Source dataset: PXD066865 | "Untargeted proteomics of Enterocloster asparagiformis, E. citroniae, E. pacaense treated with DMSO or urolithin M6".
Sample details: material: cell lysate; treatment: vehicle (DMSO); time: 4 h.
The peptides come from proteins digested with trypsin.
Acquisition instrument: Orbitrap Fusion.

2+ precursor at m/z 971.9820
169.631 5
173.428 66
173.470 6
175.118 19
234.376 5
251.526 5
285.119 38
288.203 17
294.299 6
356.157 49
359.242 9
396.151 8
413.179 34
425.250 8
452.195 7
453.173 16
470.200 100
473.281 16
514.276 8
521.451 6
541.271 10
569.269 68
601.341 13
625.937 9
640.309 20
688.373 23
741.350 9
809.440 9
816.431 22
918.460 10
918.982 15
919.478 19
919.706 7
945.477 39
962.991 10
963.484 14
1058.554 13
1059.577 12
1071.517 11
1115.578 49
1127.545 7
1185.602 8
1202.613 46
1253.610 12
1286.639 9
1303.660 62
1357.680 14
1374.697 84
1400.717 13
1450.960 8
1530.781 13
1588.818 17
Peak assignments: 175.118 = y1 | 285.119 = b3 | 288.203 = y2 | 356.157 = b4 | 359.242 = y3 | 396.151 = b5-NH3 | 413.179 = b5 | 452.195 = b6-H2O | 453.173 = b6-NH3 | 470.200 = b6 | 473.281 = y4 | 541.271 = a7 | 569.269 = b7 | 601.341 = y5 | 640.309 = b8 | 688.373 = y6 | 741.350 = b9 | 816.431 = y7 | 945.477 = y8 | 1058.554 = y9 | 1115.578 = y10 | 1127.545 = b13 | 1185.602 = y11-NH3 | 1202.613 = y11 | 1286.639 = y12-NH3 | 1303.660 = y12 | 1357.680 = y13-NH3 | 1374.697 = y13 | 1530.781 = y15
Match: (fo)-AANAGGVATSGLEQSQNALR [very likely, 85%]
Precursor mass error: -0.5 ppm
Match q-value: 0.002
Residues the ladder does not order: A1-N3